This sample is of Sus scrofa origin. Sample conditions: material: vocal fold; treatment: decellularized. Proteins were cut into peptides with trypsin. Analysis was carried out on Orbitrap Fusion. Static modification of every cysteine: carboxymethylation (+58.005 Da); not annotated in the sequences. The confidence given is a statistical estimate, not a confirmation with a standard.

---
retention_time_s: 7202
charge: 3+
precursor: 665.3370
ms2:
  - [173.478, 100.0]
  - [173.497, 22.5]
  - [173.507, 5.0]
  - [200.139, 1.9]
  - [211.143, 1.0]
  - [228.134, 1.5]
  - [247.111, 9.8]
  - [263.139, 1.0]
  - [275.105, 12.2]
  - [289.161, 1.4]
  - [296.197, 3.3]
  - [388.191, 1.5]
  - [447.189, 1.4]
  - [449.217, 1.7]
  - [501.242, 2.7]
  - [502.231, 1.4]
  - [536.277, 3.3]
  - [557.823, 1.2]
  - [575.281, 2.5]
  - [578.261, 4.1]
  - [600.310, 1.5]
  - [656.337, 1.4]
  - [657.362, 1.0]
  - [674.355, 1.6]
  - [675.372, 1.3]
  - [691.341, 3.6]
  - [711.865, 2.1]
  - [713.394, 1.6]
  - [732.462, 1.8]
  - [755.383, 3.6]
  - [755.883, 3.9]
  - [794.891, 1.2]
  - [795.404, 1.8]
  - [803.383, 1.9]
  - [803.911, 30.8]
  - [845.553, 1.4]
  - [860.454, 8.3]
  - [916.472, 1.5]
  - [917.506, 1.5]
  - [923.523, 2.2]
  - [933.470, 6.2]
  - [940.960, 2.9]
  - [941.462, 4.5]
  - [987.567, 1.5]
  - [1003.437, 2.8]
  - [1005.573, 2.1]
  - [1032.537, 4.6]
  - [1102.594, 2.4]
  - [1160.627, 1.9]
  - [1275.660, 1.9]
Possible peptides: {"LCLPSFDKVELLECIR": 0.99}
Formula: C88H144N20O28S2 | Calculated mass: 1992.9900 Da | Mass error: -0.4 ppm | Intensity explained: 40% | Source protein: Branched-chain-amino-acid aminotransferase, mitochondrial (BCAT2, A0A8D1P2D0) | Neutral mass: 1992.989 Da
Ions assigned: a2+ at 247.11, b2+ at 275.11, b3+ at 388.19, int PSFD at 447.19, y3+ at 449.22, y13+++ at 536.28, int PSFDK at 575.28, y4+ at 578.26, y5+ at 691.34, y11++ at 711.87, y12++ at 755.38, y12++ 13C at 755.88, y13-NH3++ at 795.40, y13++ at 803.91, y14++ at 860.45, y7+ at 933.47, y15++ at 940.96, y15++ 13C at 941.46, y8+ at 1032.54, y9+ at 1160.63, y10+ at 1275.66
Further peaks fit a co-eluting peptide: VYIGSFWSQPLLVPDNR (3+), giving b2+ at 263.14, y2+ at 289.16, y4+ at 501.24, y5+ at 600.31, y6+ at 713.39, y8+ at 923.52